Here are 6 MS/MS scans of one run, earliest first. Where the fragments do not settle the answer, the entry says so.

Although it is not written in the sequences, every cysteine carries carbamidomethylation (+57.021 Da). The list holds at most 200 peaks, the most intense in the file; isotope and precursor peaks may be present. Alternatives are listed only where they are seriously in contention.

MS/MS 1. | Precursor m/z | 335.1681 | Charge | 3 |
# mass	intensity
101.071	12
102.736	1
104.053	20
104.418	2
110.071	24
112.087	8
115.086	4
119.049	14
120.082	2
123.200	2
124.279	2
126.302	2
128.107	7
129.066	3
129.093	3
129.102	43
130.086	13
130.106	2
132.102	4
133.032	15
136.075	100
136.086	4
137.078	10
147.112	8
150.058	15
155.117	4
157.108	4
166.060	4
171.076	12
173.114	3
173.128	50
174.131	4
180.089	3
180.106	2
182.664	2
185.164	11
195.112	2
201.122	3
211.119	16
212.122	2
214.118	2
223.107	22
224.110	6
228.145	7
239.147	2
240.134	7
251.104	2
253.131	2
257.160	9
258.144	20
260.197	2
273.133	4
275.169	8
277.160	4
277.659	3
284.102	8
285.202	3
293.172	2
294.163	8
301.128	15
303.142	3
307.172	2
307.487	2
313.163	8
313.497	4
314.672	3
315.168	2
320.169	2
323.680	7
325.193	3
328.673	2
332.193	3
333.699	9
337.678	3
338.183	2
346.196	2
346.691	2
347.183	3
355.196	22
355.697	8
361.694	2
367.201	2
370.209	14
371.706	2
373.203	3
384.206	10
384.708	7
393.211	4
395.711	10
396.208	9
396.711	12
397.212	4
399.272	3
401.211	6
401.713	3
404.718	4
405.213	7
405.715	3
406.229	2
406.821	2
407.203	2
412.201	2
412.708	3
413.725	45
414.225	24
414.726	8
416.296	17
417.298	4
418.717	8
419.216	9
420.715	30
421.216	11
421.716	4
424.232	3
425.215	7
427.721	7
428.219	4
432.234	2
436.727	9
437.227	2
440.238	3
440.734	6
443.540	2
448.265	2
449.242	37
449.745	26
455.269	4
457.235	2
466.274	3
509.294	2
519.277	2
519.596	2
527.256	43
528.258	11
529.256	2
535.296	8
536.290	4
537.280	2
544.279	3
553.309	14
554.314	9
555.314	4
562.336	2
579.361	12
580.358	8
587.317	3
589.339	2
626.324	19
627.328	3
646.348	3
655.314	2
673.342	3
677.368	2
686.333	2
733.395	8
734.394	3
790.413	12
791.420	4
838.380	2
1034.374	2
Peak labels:
mz,ion
150.06,y(1)
420.72,y(7)^2+
301.13,b(2)
457.24,b(3)
307.17,b(4)^2+
384.21,b(6)^2+
427.72,b(7)^2+
686.33,y(6)-NH3
412.20,y(7)-NH3^2+
346.69,b(5)-H2O^2+
347.18,b(5)-NH3^2+
418.72,b(7)-H2O^2+
419.22,b(7)-NH3^2+
273.13,a(2)
104.05,imm(M)
110.07,imm(H)
112.09,imm(R-NH3)
136.08,imm(Y)
137.08,imm(Y) M+1
384.71,b(6)^2+ M+1
421.22,y(7)^2+ M+1
421.72,y(7)^2+ M+2
428.22,b(7)^2+ M+1
Interpretation: YHRRPGSM (moderate, 80%)

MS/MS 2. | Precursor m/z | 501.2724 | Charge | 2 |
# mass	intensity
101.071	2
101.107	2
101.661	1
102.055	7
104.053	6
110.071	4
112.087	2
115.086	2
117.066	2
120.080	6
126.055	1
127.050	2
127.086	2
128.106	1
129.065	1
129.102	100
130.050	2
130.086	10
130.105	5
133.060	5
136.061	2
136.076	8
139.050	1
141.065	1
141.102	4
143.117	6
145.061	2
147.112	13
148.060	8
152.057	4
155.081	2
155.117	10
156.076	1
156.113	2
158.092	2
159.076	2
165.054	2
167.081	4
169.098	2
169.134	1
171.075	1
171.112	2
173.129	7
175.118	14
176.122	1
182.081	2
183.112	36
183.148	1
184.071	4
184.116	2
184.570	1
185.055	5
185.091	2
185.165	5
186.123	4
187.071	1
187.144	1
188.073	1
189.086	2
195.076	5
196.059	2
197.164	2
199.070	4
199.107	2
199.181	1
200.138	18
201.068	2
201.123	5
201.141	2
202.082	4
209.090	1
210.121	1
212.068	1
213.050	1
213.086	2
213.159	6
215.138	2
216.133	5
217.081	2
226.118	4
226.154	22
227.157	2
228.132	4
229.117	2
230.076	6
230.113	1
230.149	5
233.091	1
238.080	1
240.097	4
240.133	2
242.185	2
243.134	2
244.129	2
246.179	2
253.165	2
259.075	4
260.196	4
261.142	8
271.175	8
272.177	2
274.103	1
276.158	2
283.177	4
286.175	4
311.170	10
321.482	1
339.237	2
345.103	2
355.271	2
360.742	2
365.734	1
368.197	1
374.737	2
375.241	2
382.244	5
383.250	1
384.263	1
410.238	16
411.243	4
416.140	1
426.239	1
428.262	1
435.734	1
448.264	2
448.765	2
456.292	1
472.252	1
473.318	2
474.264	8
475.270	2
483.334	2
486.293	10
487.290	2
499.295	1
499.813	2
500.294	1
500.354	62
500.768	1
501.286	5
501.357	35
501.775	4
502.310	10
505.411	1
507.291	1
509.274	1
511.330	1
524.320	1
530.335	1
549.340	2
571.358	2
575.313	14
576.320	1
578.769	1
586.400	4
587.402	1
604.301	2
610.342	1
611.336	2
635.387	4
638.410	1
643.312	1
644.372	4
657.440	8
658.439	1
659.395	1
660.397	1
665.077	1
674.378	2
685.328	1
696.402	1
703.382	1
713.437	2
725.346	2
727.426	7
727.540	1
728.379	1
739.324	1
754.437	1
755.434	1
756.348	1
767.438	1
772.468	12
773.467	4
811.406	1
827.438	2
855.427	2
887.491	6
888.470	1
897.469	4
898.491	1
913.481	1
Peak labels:
mz,ion
147.11,y(1)
246.18,y(2)
473.32,y(4)
586.40,y(5)
657.44,y(6)
772.47,y(7)
887.49,y(8)
230.08,b(2)
345.10,b(3)
416.14,b(4)
685.33,b(6)
855.43,b(8)
129.10,y(1)-H2O
130.09,y(1)-NH3
456.29,y(4)-NH3
755.43,y(7)-NH3
435.73,y(8)-NH3^2+
212.07,b(2)-H2O
213.05,b(2)-NH3
202.08,a(2)
827.44,a(8)
101.11,imm(K)
112.09,imm(R-NH3)
130.11,y(1)-H2O M+1
587.40,y(5) M+1
658.44,y(6) M+1
773.47,y(7) M+1
Interpretation: NDDAIRAVK (high, 85%)
Precursor error: +0.1 ppm
Termini: one end was not made by the enzyme
Residues whose order the peaks leave open: none

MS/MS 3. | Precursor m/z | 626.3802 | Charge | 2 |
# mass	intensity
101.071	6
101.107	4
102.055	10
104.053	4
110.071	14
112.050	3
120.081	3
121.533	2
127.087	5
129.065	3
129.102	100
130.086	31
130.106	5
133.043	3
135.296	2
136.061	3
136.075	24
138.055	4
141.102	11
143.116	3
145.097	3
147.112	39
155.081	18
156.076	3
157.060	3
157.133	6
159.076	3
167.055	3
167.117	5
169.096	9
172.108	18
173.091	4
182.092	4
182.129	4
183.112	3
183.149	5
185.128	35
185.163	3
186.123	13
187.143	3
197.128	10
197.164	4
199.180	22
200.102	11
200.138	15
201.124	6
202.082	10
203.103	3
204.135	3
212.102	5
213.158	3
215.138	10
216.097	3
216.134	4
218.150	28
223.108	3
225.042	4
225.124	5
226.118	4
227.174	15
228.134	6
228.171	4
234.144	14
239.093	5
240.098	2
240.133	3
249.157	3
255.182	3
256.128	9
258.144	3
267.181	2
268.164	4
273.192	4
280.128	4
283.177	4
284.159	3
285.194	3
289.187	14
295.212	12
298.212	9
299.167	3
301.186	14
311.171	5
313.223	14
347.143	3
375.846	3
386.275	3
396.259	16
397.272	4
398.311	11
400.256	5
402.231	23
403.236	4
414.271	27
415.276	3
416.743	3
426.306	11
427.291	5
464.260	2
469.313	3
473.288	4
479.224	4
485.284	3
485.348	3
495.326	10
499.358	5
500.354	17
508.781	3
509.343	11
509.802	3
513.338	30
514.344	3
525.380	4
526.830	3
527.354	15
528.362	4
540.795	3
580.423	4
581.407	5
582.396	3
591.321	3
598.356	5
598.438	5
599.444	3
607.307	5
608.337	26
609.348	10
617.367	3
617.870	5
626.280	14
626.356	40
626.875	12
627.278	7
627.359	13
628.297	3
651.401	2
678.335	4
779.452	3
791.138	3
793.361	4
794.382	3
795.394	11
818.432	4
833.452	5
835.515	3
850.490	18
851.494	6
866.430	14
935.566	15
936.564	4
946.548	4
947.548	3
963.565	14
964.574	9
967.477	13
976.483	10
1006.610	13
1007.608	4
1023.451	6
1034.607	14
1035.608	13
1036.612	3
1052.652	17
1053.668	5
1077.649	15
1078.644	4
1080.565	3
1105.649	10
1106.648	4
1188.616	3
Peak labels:
mz,ion
147.11,y(1)
218.15,y(2)
289.19,y(3)
1052.65,y(10)
526.83,y(10)^2+
200.10,b(2)
779.45,b(7)
850.49,b(8)
963.57,b(9)
1034.61,b(10)
1105.65,b(11)
129.10,y(1)-H2O
130.09,y(1)-NH3
200.14,y(2)-H2O
201.12,y(2)-NH3
182.09,b(2)-H2O
280.13,b(3)-NH3
416.74,b(8)-H2O^2+
946.55,b(9)-NH3
473.29,b(9)-H2O^2+
101.07,a(1)
172.11,a(2)
1006.61,a(10)
1077.65,a(11)
617.37,precursor-H2O^2+
617.87,precursor-NH3^2+
268.16,APV internal
298.21,LAL internal
101.11,imm(K)
130.11,y(1)-H2O M+1
851.49,b(8) M+1
947.55,b(9)-NH3 M+1
964.57,b(9) M+1
1007.61,a(10) M+1
1035.61,b(10) M+1
1036.61,b(10) M+2
1078.64,a(11) M+1
1106.65,b(11) M+1
Interpretation: QAPVRNLALAAK (moderate, 75%)

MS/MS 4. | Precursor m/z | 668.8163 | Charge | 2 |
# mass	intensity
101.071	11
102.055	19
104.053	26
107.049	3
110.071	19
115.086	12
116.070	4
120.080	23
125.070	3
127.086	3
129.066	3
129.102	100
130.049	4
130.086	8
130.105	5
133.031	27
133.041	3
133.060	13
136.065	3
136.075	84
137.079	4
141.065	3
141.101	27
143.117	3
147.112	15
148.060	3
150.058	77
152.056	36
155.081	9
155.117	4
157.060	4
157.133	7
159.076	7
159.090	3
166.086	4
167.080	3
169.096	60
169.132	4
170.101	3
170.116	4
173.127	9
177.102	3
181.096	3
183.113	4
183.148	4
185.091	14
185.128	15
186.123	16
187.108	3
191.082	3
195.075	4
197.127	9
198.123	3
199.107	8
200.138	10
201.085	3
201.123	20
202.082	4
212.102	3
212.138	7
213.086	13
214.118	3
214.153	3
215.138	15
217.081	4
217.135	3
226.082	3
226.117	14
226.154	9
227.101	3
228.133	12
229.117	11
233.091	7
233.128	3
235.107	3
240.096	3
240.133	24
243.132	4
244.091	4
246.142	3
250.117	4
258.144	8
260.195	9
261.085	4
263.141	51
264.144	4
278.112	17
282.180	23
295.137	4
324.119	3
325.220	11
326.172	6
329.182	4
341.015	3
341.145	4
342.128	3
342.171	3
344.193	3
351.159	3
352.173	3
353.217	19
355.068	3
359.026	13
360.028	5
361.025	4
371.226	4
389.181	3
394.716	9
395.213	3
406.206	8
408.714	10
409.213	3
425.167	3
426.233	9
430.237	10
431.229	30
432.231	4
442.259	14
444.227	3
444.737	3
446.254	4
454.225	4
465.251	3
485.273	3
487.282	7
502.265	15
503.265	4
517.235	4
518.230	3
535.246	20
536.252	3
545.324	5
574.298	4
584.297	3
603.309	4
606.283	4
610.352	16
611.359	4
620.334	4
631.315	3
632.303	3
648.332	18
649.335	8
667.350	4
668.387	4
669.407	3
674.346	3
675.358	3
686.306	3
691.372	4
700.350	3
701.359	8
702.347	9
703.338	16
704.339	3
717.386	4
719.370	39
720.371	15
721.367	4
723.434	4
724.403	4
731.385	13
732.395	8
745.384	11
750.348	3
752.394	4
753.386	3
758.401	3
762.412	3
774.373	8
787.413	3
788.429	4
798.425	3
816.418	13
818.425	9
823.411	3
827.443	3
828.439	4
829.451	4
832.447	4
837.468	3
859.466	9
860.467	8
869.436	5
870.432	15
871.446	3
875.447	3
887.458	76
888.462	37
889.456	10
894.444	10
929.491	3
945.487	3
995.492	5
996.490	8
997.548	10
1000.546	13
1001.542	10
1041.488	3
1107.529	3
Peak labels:
mz,ion
147.11,y(1)
260.20,y(2)
446.25,y(4)
545.32,y(5)
731.39,y(7)
894.44,y(8)
995.49,y(9)
213.09,b(2)
342.13,b(3)
129.10,y(1)-H2O
130.09,y(1)-NH3
371.23,y(3)-H2O
1107.53,y(10)-NH3
195.08,b(2)-H2O
324.12,b(3)-H2O
425.17,b(4)-H2O
185.09,a(2)
102.06,imm(E)
136.08,imm(Y)
130.11,y(1)-H2O M+1
137.08,imm(Y) M+1
Interpretation: DPETYGEVGEIK (high, 90%)
Precursor error: -1.0 ppm
Termini: one end was not made by the enzyme
Residues whose order the peaks leave open: D1-P2, G6-E7, G9-E10

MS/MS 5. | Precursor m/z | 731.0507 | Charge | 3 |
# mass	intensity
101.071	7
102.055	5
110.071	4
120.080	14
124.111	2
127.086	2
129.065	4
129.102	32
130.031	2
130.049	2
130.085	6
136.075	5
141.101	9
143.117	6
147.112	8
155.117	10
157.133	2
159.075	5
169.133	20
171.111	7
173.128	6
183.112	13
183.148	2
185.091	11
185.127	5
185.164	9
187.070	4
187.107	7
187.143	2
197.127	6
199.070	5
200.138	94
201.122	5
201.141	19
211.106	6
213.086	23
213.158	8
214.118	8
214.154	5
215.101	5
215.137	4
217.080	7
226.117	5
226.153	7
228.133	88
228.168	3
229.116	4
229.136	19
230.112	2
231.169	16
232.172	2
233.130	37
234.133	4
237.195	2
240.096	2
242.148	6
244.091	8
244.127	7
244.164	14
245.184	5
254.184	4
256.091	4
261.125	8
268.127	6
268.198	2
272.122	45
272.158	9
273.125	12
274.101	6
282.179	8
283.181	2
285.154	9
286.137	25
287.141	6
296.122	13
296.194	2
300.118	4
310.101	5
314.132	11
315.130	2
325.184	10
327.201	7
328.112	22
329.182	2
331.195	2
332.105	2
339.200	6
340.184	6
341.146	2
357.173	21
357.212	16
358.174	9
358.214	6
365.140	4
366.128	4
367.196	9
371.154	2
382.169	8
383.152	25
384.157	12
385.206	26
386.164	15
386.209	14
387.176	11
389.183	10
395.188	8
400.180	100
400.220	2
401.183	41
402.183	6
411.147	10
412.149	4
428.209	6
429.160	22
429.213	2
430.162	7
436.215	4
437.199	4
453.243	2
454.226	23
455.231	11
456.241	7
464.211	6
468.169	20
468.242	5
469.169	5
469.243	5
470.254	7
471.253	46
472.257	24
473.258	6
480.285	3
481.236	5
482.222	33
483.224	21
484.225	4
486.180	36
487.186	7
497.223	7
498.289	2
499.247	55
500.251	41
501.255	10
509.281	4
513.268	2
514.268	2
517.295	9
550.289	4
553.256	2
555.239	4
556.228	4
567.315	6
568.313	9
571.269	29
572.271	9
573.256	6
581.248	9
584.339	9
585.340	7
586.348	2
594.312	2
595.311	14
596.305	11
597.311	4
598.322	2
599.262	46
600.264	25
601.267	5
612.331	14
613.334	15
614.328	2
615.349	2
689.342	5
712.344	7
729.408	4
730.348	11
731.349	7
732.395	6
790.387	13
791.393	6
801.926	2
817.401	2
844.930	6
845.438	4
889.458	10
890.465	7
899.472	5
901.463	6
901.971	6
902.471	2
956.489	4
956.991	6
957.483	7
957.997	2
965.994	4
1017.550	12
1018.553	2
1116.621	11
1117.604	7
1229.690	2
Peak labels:
mz,ion
147.11,y(1)
244.16,y(2)
331.20,y(3)
517.30,y(5)
689.34,y(7)
790.39,y(8)
889.46,y(9)
1017.55,y(10)
509.28,y(10)^2+
1116.62,y(11)
615.35,y(12)^2+
844.93,y(16)^2+
261.13,b(2)
389.18,b(3)
129.10,y(1)-H2O
130.09,y(1)-NH3
226.15,y(2)-H2O
400.22,y(4)-H2O
956.99,y(18)-NH3^2+
197.13,b(2)-CH4SO
325.18,b(3)-CH4SO
233.13,a(2)
101.07,imm(Q)
102.06,imm(E)
234.13,a(2) M+1
791.39,y(8) M+1
845.44,y(16)^2+ M+1
890.47,y(9) M+1
1018.55,y(10) M+1
Interpretation: M[+15.9949]IQLSEDQIVKVTGDVSSPK selected as M+1 (high, 90%)
Residues whose order the peaks leave open: M1-I2, S5-Q8, G14-D15, V16-S17

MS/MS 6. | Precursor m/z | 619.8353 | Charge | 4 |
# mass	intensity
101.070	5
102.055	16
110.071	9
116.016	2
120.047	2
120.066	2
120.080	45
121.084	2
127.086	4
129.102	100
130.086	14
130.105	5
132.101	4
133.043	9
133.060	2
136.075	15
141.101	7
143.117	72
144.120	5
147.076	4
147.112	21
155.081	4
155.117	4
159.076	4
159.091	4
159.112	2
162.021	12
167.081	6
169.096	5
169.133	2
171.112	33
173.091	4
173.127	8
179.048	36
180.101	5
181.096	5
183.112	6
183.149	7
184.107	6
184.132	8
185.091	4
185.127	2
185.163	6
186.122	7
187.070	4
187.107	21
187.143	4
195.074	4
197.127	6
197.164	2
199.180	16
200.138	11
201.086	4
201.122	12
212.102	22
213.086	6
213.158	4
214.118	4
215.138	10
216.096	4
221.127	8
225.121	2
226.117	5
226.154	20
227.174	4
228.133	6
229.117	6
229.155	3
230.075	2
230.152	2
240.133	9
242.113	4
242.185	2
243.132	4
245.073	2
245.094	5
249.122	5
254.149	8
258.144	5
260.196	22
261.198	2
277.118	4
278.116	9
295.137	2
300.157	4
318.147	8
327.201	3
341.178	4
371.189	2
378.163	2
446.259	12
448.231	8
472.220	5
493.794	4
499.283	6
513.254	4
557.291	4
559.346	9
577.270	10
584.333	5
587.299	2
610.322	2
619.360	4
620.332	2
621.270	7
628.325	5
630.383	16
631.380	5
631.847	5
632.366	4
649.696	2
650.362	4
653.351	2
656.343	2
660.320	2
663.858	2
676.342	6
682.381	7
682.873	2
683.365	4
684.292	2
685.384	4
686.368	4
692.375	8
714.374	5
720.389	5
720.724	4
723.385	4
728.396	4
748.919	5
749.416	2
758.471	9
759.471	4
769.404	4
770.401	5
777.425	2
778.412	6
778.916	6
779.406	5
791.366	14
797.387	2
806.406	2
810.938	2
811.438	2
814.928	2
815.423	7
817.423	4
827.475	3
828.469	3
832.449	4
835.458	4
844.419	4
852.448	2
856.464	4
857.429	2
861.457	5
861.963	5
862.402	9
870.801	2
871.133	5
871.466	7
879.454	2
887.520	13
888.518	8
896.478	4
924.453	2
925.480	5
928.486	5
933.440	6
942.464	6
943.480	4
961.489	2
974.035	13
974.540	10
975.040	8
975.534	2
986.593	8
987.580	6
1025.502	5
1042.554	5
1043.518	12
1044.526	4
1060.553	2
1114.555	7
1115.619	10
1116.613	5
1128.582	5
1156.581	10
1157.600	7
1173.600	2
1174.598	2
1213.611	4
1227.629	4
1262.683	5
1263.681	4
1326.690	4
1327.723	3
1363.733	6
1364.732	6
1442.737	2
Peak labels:
mz,ion
147.11,y(1)
260.20,y(2)
446.26,y(4)
559.35,y(5)
630.38,y(6)
758.47,y(7)
887.52,y(8)
986.59,y(9)
493.79,y(9)^2+
1115.62,y(10)
1262.68,y(11)
631.85,y(11)^2+
1363.73,y(12)
682.38,y(12)^2+
810.94,y(15)^2+
861.46,y(16)^2+
974.04,y(18)^2+
649.70,y(18)^3+
171.11,b(2)
318.15,b(3)
1213.61,b(12)
129.10,y(1)-H2O
130.09,y(1)-NH3
242.19,y(2)-H2O
186.12,y(3)-H2O^2+
723.39,y(13)-NH3^2+
852.45,y(16)-H2O^2+
254.15,b(3)-CH4SO
1156.58,b(22)-NH3^2+
143.12,a(2)
240.13,GTV-H2O internal
258.14,GTV internal
327.20,PKT internal
371.19,AIGE internal
378.16,TFE internal
472.22,LM[+15.9949]PN internal
102.06,imm(E)
120.08,imm(F)
121.08,imm(F) M+1
130.11,y(1)-H2O M+1
144.12,a(2) M+1
261.20,y(2) M+1
631.38,y(6) M+1
759.47,y(7) M+1
811.44,y(15)^2+ M+1
861.96,y(16)^2+ M+1
888.52,y(8) M+1
974.54,y(18)^2+ M+1
975.04,y(18)^2+ M+2
975.53,y(18)^2+ M+3
1116.61,y(10) M+1
1263.68,y(11) M+1
1364.73,y(12) M+1
Interpretation: GLM[+15.9949]PNPKTGTVTFEVEKAIGEIK selected as M+1 (very high, 99%)
Residues whose order the peaks leave open: G1-L2, P4-N5, P6-K7, G9-V11, G20-E21

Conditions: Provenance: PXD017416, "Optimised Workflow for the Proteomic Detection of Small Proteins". Species sampled: Bacillus subtilis subsp. subtilis str. 168. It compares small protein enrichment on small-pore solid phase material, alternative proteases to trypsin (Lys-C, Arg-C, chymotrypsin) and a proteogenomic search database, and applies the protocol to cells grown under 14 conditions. Sample details: strain: 168 trp+; material: cells (intracellular proteins); extract: Lys-C digest; method: Q Exactive, HCD. The protease here was trypsin. Ion dissociation was performed by HCD.